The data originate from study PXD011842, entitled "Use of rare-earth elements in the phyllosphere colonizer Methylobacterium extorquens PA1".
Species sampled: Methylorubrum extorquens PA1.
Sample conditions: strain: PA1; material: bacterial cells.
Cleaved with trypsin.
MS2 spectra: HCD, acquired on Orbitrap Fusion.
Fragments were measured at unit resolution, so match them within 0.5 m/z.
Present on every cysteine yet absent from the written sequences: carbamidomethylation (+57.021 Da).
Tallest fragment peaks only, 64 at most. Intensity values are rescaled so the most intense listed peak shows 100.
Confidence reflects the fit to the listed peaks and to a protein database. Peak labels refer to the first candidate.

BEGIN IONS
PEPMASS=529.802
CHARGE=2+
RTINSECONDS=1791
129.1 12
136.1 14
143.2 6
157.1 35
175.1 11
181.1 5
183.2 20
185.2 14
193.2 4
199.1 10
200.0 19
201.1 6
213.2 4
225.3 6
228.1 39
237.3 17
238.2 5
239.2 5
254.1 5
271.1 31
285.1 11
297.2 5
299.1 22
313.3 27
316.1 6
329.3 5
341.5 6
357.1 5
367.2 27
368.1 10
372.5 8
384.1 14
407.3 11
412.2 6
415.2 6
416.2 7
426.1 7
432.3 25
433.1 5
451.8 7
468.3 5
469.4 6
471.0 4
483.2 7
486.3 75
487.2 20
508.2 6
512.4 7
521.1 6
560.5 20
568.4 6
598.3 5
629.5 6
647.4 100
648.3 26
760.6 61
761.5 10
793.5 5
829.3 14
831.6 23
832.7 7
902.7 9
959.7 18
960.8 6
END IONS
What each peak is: 129.1 [a2], 157.1 [b2], 175.1 [y1], 200.0 [a3], 228.1 [b3], 271.1 [a4 or y2-NH3], 299.1 [b4], 407.3 [y8-H2O++], 412.2 [b5], 432.3 [y4], 433.1 [y4 isotope], 451.8 [y9++], 560.5 [y5], 629.5 [y6-H2O], 647.4 [y6], 648.3 [y6 isotope], 760.6 [y7], 761.5 [y7 isotope], 831.6 [y8], 832.7 [y8 isotope], 902.7 [y9], 959.7 [y10], 960.8 [y10 isotope]
Call: VGAALSQGSIR (0.99)
Chemical formula: C44H79N15O15
Calculated monoisotopic mass: 1057.5880 Da
Bonds covered: 8 of 10
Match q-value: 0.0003
Protein match: Formylmethanofuran dehydrogenase subunit C (Mext_1824, A0ABF7PFK3)
Protein positions: 72-82
Organism: Methylorubrum extorquens